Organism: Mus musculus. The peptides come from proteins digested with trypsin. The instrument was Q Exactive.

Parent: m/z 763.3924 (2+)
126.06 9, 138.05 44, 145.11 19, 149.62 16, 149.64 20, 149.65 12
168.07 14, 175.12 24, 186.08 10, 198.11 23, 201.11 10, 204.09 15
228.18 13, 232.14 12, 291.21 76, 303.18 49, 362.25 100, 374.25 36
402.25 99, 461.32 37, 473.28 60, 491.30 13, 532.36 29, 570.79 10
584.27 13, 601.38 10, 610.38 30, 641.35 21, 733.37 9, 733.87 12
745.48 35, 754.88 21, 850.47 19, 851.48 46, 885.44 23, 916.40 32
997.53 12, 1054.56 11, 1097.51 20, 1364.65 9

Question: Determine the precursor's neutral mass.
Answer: With 1.00728 as the proton mass, (m/z − 1.00728) × 2 = 1524.770 Da.

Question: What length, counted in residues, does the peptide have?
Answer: Residues: 9.

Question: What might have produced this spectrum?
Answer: [+144.1021]-RQPDC[+57.0215]DK[+144.1021]YR (confidence 0.95)

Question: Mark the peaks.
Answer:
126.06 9 [unknown], 138.05 44 [unknown], 145.11 19 [intact tag], 149.62 16 [unknown], 149.64 20 [unknown], 149.65 12 [unknown]
168.07 14 [unknown], 175.12 24 [y_1], 186.08 10 [unknown], 198.11 23 [unknown], 201.11 10 [unknown], 204.09 15 [unknown]
228.18 13 [unknown], 232.14 12 [unknown], 291.21 76 [unknown], 303.18 49 [unknown], 362.25 100 [unknown], 374.25 36 [unknown]
402.25 99 [unknown], 461.32 37 [unknown], 473.28 60 [unknown], 491.30 13 [unknown], 532.36 29 [unknown], 570.79 10 [unknown]
584.27 13 [unknown], 601.38 10 [unknown], 610.38 30 [y_3], 641.35 21 [b_4], 733.37 9 [unknown], 733.87 12 [unknown]
745.48 35 [unknown], 754.88 21 [precursor-NH3²⁺], 850.47 19 [unknown], 851.48 46 [unknown], 885.44 23 [y_5], 916.40 32 [b_6]
997.53 12 [unknown], 1054.56 11 [unknown], 1097.51 20 [y_7], 1364.65 9 [unknown]

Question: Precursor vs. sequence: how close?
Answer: theoretical_mz=763.3928; error=-0.5 ppm.

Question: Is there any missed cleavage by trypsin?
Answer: 2 skipped, after R1 and K7.

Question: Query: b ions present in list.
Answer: b4 and b6.